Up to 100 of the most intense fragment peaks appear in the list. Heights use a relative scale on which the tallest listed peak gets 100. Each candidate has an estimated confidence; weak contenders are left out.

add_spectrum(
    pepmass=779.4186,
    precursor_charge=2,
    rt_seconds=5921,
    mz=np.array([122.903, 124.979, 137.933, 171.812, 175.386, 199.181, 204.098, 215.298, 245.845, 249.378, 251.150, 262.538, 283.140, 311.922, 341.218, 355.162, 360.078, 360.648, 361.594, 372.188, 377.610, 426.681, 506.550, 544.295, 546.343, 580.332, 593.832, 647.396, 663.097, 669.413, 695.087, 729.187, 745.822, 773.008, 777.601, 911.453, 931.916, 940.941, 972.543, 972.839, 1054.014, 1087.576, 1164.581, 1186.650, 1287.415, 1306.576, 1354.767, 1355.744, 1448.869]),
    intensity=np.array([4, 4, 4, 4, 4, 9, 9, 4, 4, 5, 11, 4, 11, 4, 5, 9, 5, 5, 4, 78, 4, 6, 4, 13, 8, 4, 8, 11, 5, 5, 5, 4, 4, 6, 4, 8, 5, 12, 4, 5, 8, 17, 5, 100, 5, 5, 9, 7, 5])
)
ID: LHPVVTPK(+100.02)DVPANA
Certainty: 90%
Competing matches: none found
PTMs: succinylation on K8
Matched intensity: 61%
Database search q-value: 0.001
From protein: ATP synthase subunit e, mitochondrial (TIM11, P81449)
Residues: 56-69
Measured neutral mass: 1556.823 Da
Order taken from the database: L1-H2, P3-V5, P7-K8, P11-A12, N13-A14
Labelled peaks:
ion	m/z
y2	204.098
b2	251.150
PAN internal	283.140
y4-NH3	355.162
y4	372.188
b9++	544.295
b5	546.343
b10++	593.832
b6	647.396
y8	911.453
b8	972.543
b9	1087.576
b10	1186.650

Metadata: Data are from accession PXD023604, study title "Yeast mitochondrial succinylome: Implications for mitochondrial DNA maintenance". The sample is from Saccharomyces cerevisiae. The sample: material: mitochondria (mitoplasts); genotype: wild type; extract: anti-succinyllysine enrichment. Cleaved with trypsin. The instrument was LTQ Orbitrap Elite, and the fragmentation method was HCD.